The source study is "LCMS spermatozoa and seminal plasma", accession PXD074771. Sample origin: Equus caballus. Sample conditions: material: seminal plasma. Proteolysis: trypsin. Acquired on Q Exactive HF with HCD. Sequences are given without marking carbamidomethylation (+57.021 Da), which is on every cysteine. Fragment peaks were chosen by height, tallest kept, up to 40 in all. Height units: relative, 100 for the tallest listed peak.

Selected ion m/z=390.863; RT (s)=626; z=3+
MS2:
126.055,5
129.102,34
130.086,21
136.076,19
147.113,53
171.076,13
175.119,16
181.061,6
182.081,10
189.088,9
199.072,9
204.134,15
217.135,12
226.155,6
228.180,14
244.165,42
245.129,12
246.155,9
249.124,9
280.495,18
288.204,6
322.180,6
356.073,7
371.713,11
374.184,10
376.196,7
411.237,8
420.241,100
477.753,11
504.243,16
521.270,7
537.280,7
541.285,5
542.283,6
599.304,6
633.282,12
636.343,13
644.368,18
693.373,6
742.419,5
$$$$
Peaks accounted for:
129.102: y(1)-H2O
130.086: y(1)-NH3
147.113: y(1)
189.088: a(2)
199.072: b(2)-H2O
204.134: y(2)
280.495: y(8)^3+
322.180: y(6)^2+
371.713: y(7)^2+
411.237: y(8)-H2O^2+
420.241: y(8)^2+
477.753: y(9)^2+
521.270: y(10)^2+
636.343: PVRGPE internal
742.419: y(7)
Candidate: ESDPVRGPEGK, probability 99%
Modifications: none
Formula: C48H79N15O19
Calculated monoisotopic mass: 1169.5677 Da
Matched intensity: 53%
Bonds covered: 7 of 10
Protein match: Serine peptidase inhibitor Kazal type 5 (SPINK5, F6W1Z1)
Protein positions: 727-737
Observed mass: 1169.567 Da